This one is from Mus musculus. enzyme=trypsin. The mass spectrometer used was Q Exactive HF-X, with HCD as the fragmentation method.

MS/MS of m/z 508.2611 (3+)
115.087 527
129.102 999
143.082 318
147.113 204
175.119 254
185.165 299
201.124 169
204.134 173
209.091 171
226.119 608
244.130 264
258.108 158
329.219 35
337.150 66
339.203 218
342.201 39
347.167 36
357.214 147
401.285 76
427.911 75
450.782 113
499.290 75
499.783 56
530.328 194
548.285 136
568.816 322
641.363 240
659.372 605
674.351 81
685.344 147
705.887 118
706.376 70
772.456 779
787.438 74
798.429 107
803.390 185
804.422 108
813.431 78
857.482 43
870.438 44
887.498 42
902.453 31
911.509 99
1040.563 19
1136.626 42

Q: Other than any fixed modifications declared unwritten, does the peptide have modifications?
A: Negative.

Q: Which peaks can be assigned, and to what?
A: 115.087 a2 | 129.102 y1-H2O | 143.082 b2 | 147.113 y1 | 258.108 b3 | 339.203 internal PQL | 548.285 y6 | 568.816 y11++ | 685.344 y7 | 798.429 y8 | 911.509 y9 | 1136.626 y11

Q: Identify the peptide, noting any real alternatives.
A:
1. AADEPQLLHGAGICK (prob. 99%)

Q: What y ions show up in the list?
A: y1, y6, y7, y8, y9 and y11.

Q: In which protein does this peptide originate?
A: Protein lin-28 homolog A (Lin28a, Q8K3Y3), residues 31 to 45.

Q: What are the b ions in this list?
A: b2 and b3.

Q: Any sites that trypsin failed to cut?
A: It has none.